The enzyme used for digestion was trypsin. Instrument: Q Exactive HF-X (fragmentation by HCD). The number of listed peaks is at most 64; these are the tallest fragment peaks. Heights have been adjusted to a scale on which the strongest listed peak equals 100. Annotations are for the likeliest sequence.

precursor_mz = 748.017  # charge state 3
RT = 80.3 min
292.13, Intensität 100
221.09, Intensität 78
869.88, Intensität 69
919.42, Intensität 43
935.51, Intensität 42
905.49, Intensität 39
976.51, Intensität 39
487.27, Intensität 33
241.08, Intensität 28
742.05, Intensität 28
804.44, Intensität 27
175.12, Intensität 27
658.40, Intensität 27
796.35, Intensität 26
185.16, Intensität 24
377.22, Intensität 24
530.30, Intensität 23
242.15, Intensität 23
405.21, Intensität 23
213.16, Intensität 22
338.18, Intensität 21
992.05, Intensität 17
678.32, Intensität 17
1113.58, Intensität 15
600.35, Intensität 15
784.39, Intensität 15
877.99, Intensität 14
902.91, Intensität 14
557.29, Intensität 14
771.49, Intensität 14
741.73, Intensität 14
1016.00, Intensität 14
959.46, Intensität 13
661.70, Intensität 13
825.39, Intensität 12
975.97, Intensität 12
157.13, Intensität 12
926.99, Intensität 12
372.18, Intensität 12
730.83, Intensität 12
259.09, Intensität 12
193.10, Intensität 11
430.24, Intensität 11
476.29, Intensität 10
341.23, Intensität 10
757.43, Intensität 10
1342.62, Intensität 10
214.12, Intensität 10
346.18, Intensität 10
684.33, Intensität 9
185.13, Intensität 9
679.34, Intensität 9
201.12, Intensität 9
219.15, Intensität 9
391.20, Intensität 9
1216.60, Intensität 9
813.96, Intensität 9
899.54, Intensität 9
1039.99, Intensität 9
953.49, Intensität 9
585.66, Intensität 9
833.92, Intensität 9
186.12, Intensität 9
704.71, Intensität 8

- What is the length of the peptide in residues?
  21 amino acid residues.

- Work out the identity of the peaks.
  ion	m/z
internal AL-CO	157.13
y1	175.12
internal AL	185.13
internal LV-CO	185.16
a2	193.10
internal LV	213.16
b2	221.09
internal GAL	242.15
b3	292.13
a4	377.22
b4	405.21
y4	430.24
y5	487.27
y11^2	557.29
y6	600.35
y14^2	730.83
y15^2	796.35
y8	804.44
y16^2	869.88
y9	905.49
y17^2	919.42
y18^2	975.97
y10	976.51
y20^2	1039.99
y11	1113.58
y12	1216.60

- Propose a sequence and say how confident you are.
  YGALVFMDECHATGFLGPTGR
Match confidence: 99%